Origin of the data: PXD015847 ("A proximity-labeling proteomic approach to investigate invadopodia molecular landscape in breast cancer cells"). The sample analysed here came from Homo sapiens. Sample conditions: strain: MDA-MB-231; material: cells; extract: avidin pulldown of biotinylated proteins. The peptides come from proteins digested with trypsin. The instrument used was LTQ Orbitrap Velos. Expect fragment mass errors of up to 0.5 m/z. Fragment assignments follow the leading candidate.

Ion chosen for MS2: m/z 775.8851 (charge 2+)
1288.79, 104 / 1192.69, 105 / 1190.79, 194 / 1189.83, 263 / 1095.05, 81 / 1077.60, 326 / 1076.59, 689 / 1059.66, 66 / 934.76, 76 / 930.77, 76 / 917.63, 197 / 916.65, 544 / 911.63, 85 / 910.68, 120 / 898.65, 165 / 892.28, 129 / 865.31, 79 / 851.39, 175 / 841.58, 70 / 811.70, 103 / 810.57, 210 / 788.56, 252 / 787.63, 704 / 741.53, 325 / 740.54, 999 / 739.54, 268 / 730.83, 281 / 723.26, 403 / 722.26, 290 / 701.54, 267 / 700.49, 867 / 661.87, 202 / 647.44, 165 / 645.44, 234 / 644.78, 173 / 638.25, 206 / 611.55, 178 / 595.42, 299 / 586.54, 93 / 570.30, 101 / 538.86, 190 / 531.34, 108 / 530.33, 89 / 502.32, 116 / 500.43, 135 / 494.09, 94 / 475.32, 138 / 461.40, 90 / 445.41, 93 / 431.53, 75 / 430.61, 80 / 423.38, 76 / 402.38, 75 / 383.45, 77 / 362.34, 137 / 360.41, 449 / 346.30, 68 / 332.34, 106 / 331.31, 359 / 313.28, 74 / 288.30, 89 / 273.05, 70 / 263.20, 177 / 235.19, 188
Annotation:
ion	m/z
y2+	360.41
y5+	700.49
y6+	787.63
y7+	916.65
y8+	1076.59
y8++	538.86
y9+	1189.83
y9++	595.42
y10+	1288.79
b2+	263.20
b3+	362.34
b8-H2O+	930.77
y3+ or b4+	475.32
y4-NH3+ or y9-H2O++	586.54
y5+ isotope	701.54
y6+ isotope	788.56
y7+ isotope	917.63
y8+ isotope	1077.60
y9+ isotope	1190.79
Proposed sequence: YVVLC(cam)ESPQDK(cam)R (moderate) or YVVLC(cam)ESPQD(cam)KR (very low)
The fragments leave the site open.
Measured neutral mass: 1549.756 Da